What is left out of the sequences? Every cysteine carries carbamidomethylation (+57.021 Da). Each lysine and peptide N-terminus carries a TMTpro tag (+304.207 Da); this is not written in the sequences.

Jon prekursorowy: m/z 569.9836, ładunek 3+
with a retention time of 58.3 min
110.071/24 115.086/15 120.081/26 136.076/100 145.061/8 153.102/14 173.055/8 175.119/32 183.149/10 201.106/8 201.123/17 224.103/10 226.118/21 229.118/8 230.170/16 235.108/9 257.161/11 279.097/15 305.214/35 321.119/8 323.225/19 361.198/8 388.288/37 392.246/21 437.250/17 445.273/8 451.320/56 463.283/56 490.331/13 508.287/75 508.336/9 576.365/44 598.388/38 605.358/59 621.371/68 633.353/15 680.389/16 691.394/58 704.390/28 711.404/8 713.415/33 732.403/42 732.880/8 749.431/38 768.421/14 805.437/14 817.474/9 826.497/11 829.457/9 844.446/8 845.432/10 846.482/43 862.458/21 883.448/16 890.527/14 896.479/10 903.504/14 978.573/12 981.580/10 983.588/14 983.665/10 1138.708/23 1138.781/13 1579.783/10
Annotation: 175.12 -> y1, 437.25 -> y3, 508.29 -> y4, 621.37 -> y5, 749.43 -> y6, 846.48 -> y7, 903.50 -> y8, 392.25 -> b1, 463.28 -> b2, 576.37 -> b3, 691.39 -> b4, 805.44 -> b5, 862.46 -> b6, 257.16 -> y2-NH3, 732.40 -> y6-NH3, 829.46 -> y7-NH3, 445.27 -> b2-H2O, 844.45 -> b6-H2O, 845.43 -> b6-NH3, 201.12 -> int(LD-CO), 226.12 -> int(PQ), 229.12 -> int(LD), 235.11 -> int(AY), 136.08 -> immonium Y, 305.21 -> tag ion
Peptide candidates:
  SALDNGPQIAYVR [99%]
Formula: C69[13C]7H123N19[15N]2O23
Mass error: +0.8 ppm
Backbone bonds with an ion: 11 of 12
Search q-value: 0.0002
Taxon: Rattus norvegicus
Precursor neutral mass: 1706.929 Da

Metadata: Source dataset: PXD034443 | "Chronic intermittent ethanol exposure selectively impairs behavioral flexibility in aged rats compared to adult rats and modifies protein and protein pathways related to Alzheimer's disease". The sample is from Rattus norvegicus. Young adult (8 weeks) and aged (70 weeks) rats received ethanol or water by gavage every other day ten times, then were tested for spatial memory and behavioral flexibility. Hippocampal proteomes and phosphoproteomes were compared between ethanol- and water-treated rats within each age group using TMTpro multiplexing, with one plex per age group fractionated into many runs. Sample details: material: hippocampus; time: young adult (8 weeks old at start); tmt mix: ethanol gavage and water gavage rats; fraction: 23. Protein digestion was performed with trypsin. These spectra were measured on Q Exactive HF.